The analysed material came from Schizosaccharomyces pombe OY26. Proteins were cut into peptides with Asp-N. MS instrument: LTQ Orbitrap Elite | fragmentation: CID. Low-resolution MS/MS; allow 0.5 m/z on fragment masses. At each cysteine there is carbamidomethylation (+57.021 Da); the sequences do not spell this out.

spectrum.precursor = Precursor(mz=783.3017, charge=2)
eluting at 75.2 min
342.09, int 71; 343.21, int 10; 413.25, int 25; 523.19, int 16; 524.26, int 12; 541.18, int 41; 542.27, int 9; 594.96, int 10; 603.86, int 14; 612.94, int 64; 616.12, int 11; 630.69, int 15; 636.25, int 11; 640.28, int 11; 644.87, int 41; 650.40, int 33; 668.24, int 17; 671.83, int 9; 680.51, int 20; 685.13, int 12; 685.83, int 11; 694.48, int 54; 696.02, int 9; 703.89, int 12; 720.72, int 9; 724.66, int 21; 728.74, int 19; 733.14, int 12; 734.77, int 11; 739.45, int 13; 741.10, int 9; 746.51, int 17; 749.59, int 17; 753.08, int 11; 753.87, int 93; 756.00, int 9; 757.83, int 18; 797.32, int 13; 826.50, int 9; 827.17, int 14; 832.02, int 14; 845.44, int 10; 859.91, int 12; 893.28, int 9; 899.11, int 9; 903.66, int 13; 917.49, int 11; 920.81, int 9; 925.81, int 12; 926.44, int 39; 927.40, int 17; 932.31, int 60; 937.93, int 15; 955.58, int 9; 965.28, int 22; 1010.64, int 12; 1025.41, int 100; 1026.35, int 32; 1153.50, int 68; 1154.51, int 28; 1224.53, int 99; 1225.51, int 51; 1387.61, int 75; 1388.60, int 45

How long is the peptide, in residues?
It has 12 residues.

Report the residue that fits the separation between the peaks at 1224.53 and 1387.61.
The two peaks differ by 163.08; this matches tyrosine (Y), residue mass 163.06.

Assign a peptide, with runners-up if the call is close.
1. DNHWDEEVQAYC	99%

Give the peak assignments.
342.09 (y2); 413.25 (y3); 523.19 (y4-H2O); 541.18 (y4); 542.27 (y4 M+1); 612.94 (b10++); 640.28 (y5); 668.24 (b5); 694.48 (b11++); 797.32 (b6); 926.44 (b7); 927.40 (b7 M+1); 1025.41 (b8); 1026.35 (b8 M+1); 1153.50 (b9); 1154.51 (b9 M+1); 1224.53 (b10); 1225.51 (b10 M+1); 1387.61 (b11); 1388.60 (b11 M+1)

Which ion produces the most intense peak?
The identity of the m/z 1025.41 peak is b8: the first 8 residues (DNHWDEEV), charge 1+.

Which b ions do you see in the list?
b5, b6, b7, b8, b9, b10 and b11.